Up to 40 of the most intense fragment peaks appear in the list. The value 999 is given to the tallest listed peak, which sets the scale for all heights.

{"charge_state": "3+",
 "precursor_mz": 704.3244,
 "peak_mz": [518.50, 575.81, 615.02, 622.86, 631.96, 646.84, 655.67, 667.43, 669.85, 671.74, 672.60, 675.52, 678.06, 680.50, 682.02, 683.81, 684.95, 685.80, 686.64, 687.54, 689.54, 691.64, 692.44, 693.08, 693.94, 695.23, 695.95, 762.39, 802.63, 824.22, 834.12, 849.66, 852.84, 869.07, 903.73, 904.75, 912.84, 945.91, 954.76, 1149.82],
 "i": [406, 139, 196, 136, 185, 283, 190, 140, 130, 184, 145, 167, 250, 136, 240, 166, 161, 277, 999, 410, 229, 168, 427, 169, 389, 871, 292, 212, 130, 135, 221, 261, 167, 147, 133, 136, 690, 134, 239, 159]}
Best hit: SSISADSKDEELSQDESVGK [probable, 90%]
Formula: C84H139N23O40; Theoretical neutral mass: 2109.9550 Da; Intensity explained: 19%; Bonds covered: 6 of 19; Residues whose order the peaks leave open: S1-I3, A5-L12, Q14-S17, G19-K20
Labelled peaks: 762.39 = y7; 869.07 = y16++; 912.84 = y17++; 631.96 = b12++; 904.75 = b17++; 954.76 = b18++; 622.86 = b12-H2O++; 675.52 = b13++ or y19+++

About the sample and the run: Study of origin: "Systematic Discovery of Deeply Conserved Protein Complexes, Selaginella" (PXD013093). The sample comes from Selaginella moellendorffii. Experimental condition: run type: fraction series; material: green tissue; extract: native protein extract, size exclusion chromatography; fraction: SEC fraction 04. Digestion protease: trypsin. The measurements were made on Orbitrap Fusion Lumos. Low-resolution MS/MS; allow 0.5 m/z on fragment masses.